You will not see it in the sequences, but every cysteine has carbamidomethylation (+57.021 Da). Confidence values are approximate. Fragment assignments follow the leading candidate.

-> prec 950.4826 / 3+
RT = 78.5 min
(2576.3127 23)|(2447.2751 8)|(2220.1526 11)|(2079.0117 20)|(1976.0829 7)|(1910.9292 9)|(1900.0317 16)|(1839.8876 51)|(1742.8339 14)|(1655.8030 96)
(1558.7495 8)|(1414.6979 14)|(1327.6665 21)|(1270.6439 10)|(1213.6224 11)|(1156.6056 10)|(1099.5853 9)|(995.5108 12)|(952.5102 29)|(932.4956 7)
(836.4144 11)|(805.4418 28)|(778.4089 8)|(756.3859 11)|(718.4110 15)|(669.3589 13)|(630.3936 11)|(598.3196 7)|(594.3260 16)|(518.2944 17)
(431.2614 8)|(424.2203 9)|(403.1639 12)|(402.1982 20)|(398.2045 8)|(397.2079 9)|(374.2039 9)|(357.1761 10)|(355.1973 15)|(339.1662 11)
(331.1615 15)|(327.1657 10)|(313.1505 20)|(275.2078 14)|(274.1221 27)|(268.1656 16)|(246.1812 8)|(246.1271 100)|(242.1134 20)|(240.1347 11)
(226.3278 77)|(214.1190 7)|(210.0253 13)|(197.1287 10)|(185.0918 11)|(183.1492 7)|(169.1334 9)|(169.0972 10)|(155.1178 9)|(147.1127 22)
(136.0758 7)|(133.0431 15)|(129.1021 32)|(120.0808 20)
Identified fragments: y1 +K 147.1127 | y2 +K 275.2078 | y5 +NQI 630.3936 | y16 1976.0829 | y18 +DE 2220.1526 | y20 +NL 2447.2751 | y21 +E 2576.3127 | b2 +CI 274.1221 | b3 +E 403.1639 | y1-H2O 129.1021 | a1 133.0431 | a2 246.1271 | internal IEN-H2O 339.1662 | internal IEN 357.1761 | Imm-Y 136.0758
Interpretation: CIENLDELQSLRELDLYDNQIKK 90%
Elemental formula: C122H201N33O43S | Share of listed intensity explained: 28% | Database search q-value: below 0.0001

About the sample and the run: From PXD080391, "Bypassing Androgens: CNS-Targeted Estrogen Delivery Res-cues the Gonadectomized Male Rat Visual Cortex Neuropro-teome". Origin (species): Rattus norvegicus. Experimental condition: strain: Brown Norway; material: visual cortex. Peptides were produced with trypsin as the protease. Instrument: Orbitrap Exploris 480.